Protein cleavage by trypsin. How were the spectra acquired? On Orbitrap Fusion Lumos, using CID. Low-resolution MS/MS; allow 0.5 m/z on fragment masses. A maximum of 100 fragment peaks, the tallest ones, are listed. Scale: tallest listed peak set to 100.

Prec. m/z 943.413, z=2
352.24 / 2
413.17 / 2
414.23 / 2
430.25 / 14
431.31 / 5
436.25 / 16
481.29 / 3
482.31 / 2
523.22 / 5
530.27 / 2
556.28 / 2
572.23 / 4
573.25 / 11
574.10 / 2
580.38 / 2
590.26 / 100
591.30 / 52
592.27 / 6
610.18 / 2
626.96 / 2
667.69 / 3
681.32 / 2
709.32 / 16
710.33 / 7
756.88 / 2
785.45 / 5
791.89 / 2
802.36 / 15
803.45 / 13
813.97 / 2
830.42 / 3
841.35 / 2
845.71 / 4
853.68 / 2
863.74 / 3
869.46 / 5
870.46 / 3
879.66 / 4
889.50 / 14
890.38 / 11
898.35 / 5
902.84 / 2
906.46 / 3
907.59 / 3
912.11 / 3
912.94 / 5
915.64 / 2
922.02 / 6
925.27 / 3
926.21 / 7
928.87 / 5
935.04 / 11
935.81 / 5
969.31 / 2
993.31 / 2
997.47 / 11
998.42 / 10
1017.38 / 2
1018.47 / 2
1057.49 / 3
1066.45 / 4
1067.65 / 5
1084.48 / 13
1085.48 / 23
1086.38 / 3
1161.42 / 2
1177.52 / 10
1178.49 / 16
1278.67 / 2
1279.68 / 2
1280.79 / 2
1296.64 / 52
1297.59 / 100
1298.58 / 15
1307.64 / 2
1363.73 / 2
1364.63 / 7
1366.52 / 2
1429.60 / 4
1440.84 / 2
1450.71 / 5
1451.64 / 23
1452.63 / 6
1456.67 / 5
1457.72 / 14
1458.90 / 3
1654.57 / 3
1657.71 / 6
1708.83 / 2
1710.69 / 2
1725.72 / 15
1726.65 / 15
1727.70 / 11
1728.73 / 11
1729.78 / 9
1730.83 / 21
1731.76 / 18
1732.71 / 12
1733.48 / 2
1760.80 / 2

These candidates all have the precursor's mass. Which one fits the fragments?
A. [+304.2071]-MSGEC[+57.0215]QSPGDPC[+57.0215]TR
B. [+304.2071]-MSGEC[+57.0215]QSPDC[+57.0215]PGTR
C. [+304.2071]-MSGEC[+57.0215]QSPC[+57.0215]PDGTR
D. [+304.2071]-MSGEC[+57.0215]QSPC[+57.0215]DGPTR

(B)
How many b and y ions match? 13 for A, 17 for B, 13 for C and 15 for D.

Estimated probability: 99%
Matched peaks:
y4 430.25
y5 590.26
y7 802.36
y8 889.50
y9 1017.38
y10 1177.52
y13 1450.71
b1 436.25
b2 523.22
b3 580.38
b4 709.32
b5 869.46
b6 997.47
b7 1084.48
b9 1296.64
b10 1456.67
y4-NH3 413.17
y5-H2O 572.23
y5-NH3 573.25
b7-H2O 1066.45
a4 681.32
a5 841.35
y4 isotope 431.31
y5-NH3 isotope 574.10
y5 isotope 591.30
b4 isotope 710.33
b5 isotope 870.46